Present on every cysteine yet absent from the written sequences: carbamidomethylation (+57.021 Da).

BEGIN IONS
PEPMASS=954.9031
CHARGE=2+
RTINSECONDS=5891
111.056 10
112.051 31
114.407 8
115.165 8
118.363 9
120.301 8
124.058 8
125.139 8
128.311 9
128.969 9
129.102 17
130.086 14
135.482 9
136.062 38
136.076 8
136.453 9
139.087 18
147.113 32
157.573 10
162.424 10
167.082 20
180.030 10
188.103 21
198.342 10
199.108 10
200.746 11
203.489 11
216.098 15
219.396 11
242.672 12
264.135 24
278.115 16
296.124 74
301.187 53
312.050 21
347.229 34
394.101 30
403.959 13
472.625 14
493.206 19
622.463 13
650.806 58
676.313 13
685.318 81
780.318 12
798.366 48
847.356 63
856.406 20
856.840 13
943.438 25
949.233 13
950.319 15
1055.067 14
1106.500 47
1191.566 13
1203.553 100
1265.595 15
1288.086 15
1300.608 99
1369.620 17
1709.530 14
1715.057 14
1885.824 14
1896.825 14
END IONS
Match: NTPES[Phospho]PPYSSGSYDSIK
Reliability: 99%
Modifications: phosphorylation on S5
Formula: C79H118N19O34P
Mass error: +4.7 ppm
Protein match: Nucleolar protein 4-like (Nol4l, Q6DIB4)
Protein positions: 185-201
Precursor neutral mass: 1907.792 Da
Order taken from the database: N1-T2, P3-S5, S10-D14, S15-I16
Explained peaks:
y1: 147.113
y3: 347.229
y8: 856.406
y9: 943.438
y10: 1106.500
y11: 1203.553
y12: 1300.608
y12^2: 650.806
y15^2: 847.356
b2: 216.098
y1-H2O: 129.102
y1-NH3: 130.086
y13-H3PO4: 1369.620
y13-H3PO4^2: 685.318
y15-H3PO4^2: 798.366
b3-NH3: 296.124
a2: 188.103
int(TP): 199.108
int(PES[Phospho]): 394.101
immonium Y: 136.076

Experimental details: The sample originates from Mus musculus. Cleaved with trypsin. Source instrument: LTQ Orbitrap Elite.